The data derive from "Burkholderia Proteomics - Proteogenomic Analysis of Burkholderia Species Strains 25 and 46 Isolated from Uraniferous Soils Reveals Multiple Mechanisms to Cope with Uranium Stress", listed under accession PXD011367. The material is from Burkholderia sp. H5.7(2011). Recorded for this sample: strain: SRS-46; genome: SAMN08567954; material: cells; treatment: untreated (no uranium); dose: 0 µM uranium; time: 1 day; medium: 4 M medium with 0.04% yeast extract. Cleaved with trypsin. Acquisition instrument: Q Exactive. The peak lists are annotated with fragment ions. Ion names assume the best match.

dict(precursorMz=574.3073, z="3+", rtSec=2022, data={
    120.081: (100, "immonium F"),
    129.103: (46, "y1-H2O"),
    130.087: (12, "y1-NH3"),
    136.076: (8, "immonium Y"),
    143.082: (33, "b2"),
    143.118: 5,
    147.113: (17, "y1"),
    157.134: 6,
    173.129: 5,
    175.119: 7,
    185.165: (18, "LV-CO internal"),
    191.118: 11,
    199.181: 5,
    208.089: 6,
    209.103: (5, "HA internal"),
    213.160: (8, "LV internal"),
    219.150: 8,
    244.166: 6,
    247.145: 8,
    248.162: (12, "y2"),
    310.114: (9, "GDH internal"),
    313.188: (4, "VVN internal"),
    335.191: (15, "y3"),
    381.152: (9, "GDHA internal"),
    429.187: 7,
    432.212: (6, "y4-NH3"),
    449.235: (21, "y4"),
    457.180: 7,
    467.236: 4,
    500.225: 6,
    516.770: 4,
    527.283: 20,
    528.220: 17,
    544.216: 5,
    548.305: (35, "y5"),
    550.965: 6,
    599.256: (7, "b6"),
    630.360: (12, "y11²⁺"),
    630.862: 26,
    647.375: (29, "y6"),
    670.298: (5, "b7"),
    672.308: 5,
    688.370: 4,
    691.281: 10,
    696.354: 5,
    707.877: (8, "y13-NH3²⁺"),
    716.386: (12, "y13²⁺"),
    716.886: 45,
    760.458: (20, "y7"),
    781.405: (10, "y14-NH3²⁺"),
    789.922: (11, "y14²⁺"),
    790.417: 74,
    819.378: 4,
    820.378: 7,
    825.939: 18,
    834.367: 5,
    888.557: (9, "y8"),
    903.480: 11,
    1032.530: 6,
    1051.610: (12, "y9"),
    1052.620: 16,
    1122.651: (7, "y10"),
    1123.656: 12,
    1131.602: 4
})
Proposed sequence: AAFGDHAYKLVVNSTK (prob. 0.99)
Mods: none
Molecular formula: C78H121N21O23
Precursor error: +3.3 ppm
Explained intensity: 56%
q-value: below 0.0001
Observed mass: 1719.900 Da
Residues the ladder does not order: G4-D5